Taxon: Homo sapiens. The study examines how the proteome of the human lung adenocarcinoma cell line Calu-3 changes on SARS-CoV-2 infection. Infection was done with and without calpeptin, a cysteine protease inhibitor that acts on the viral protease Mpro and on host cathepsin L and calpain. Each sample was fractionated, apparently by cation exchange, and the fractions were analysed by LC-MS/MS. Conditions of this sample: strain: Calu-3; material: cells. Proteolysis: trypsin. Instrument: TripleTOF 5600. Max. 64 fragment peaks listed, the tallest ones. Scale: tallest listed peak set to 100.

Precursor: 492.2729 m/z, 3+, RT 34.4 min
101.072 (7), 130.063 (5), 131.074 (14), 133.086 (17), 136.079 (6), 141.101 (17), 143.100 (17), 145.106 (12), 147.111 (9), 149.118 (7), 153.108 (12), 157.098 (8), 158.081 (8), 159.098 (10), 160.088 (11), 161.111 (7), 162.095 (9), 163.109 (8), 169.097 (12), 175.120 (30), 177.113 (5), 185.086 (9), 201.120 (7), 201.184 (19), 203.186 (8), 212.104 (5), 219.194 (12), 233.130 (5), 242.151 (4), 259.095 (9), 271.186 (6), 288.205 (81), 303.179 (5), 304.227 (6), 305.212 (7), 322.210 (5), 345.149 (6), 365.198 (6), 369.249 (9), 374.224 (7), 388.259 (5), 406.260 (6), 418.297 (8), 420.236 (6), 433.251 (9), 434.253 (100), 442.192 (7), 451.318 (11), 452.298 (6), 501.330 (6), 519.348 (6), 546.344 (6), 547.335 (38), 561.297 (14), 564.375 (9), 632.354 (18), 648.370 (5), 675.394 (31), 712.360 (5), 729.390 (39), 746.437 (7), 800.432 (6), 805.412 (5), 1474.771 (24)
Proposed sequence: (itraq8)-EIQAPASADIR - strong
Mods: an iTRAQ 8-plex tag on the N-terminus
Monoisotopic mass: 1473.8094 Da
Cleavages seen: 7 of 10
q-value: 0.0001
Protein: U3 small nucleolar RNA-interacting protein 2 (RRP9, O43818)
Organism: Homo sapiens
Precursor neutral mass: 1473.797 Da
Peak identities: b1 = 434.253, y2 = 288.205, y7 = 729.390, b2 = 547.335, b3 = 675.394, y1 = 175.120, internal AP-CO = 141.101, y5 = 561.297, internal AP = 169.097, b4 = 746.437, immonium Q = 101.072, tag ion = 305.212, internal PASAD = 442.192, y8 = 800.432, y7++ = 365.198, a2 = 519.348, a1 = 406.260, y7-NH3 = 712.360, internal IQ = 242.151